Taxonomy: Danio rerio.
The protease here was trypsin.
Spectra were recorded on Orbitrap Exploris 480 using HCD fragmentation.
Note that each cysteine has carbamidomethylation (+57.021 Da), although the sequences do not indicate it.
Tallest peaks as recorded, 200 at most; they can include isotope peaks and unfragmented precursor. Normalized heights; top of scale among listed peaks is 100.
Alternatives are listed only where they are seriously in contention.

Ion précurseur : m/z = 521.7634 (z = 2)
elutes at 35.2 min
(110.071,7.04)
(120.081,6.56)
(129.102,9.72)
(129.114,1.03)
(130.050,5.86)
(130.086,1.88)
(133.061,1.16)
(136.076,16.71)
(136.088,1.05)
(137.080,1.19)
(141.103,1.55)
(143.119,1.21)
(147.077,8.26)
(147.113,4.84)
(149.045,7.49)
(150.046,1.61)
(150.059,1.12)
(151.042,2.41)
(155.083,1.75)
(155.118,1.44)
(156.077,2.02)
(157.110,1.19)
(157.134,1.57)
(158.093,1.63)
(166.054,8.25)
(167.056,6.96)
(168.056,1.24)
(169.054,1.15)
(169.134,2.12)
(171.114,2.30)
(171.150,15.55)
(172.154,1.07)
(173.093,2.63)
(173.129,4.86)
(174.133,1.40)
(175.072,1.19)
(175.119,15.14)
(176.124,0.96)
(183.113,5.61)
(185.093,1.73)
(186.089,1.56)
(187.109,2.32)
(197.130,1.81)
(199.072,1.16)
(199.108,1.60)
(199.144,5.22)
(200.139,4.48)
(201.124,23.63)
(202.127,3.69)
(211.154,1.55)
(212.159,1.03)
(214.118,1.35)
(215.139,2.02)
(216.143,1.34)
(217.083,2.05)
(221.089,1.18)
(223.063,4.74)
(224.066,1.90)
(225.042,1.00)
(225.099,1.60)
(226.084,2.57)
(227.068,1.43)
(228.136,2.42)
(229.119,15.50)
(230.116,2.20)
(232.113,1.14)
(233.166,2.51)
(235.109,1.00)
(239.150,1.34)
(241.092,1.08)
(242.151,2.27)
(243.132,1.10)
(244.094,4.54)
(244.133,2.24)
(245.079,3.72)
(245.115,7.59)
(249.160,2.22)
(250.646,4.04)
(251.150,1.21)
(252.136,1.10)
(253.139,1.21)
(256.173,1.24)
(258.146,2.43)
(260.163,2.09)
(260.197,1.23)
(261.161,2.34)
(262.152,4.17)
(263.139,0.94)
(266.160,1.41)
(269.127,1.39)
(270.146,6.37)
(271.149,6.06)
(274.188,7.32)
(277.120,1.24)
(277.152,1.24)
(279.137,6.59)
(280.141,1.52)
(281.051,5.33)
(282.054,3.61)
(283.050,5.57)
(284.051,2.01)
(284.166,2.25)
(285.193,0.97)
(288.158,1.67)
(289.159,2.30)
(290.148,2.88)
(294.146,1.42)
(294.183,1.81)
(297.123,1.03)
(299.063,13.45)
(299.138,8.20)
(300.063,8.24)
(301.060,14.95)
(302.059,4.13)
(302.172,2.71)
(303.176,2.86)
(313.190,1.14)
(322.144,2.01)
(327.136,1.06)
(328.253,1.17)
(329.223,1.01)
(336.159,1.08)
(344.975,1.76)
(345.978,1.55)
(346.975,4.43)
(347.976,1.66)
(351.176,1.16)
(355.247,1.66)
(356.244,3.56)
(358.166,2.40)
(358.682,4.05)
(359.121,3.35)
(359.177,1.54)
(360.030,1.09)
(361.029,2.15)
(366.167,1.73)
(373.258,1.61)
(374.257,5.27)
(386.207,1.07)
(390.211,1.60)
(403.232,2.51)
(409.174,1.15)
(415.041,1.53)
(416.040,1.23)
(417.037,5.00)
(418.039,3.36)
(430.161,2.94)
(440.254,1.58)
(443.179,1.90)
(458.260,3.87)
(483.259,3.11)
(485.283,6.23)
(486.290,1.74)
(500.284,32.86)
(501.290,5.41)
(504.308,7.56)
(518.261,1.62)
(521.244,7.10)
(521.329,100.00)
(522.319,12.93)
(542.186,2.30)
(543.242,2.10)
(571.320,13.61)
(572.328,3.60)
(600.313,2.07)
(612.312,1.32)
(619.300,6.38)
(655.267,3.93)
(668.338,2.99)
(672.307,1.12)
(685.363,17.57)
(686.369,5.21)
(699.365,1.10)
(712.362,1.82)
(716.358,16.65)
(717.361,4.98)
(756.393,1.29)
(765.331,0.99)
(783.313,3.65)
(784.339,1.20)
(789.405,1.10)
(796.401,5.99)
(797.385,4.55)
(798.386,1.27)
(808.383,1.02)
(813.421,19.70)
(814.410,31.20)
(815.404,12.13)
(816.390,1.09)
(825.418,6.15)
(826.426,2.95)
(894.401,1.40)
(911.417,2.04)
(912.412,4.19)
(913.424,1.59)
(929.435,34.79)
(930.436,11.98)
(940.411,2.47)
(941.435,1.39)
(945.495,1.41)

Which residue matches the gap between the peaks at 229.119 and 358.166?
They sit 129.047 apart, and that matches glutamate (E) (residue mass 129.043).

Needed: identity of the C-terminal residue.
Arginine, written R.

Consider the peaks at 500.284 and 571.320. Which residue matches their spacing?
The residue mass of alanine (A) is 71.037, which matches the gap of 71.036.

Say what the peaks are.
y8+ = 929.44, y4+ = 500.28, y7+ = 814.41, a2+ = 201.12, y6+ = 685.36, b2+ = 229.12, y1+ = 175.12, y5+ = 571.32, y8+ 13C = 930.44, y7-H2O+ = 796.40, y4+ 13C = 501.29, y6+ 13C = 686.37, y7-NH3+ = 797.39, y8-NH3+ = 912.41, y4++ = 250.65, a2+ 13C = 202.13, y5+ 13C = 572.33, internal DEN = 359.12, y4-NH3+ = 483.26, y6-NH3+ = 668.34, internal DENA = 430.16, y2+ = 290.15, y3+ = 403.23, b3+ = 358.17, b5+ = 543.24, y8-H2O+ = 911.42, y1-NH3+ = 158.09, y7-NH3+ 13C = 798.39, y4++ 13C = 251.15, y1-H2O+ = 157.11, y3-NH3+ = 386.21, Imm-R = 129.11, y1+ 13C = 176.12

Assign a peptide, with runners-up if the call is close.
IDENAPLDR - 99%

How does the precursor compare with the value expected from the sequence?
The calculated m/z equals 521.7618; accordingly, the error equals +3.0 ppm.

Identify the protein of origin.
Alcohol dehydrogenase 8a (adh8a, Q6P0S5), residues 161 to 169.